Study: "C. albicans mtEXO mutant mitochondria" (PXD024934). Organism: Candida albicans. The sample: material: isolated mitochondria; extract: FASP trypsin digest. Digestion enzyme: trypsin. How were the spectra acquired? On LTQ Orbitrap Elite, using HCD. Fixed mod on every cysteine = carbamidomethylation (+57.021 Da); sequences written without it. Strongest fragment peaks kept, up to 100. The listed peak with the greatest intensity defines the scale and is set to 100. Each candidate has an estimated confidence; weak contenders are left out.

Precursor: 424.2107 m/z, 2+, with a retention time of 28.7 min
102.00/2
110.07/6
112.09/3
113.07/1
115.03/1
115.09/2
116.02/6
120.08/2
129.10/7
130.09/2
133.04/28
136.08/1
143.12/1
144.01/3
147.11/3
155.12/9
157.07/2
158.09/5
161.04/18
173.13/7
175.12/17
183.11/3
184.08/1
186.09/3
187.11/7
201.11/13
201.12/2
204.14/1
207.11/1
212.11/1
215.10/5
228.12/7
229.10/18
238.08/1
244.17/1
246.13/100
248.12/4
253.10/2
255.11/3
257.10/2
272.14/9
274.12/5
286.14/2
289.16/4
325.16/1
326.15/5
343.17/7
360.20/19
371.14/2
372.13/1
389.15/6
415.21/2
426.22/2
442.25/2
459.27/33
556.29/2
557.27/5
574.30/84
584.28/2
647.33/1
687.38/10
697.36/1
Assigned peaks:
175.12  y1
289.16  y2
360.20  y3
459.27  y4
574.30  y5
687.38  y6
274.12  b2
389.15  b3
158.09  y1-NH3
272.14  y2-NH3
343.17  y3-NH3
442.25  y4-NH3
556.29  y5-H2O
557.27  y5-NH3
371.14  b3-H2O
133.04  a1
246.13  a2
415.21  prec-H2O^2+
186.09  internal-AN
187.11  internal-DV-CO
215.10  internal-DV
286.14  internal-DVA
112.09  R-NH3 immonium
Rank 1: CIDVANR (0.99)
Modified residues: only the fixed ones | Elemental formula: C33H58N12O12S | Calculated mass: 846.4018 Da | Precursor error: +6.0 ppm | Matched intensity: 71% | Protein: Aldehyde dehydrogenase (NAD(P)(+)) (ALD5, A0A1D8PGT5) | Protein positions: 439-445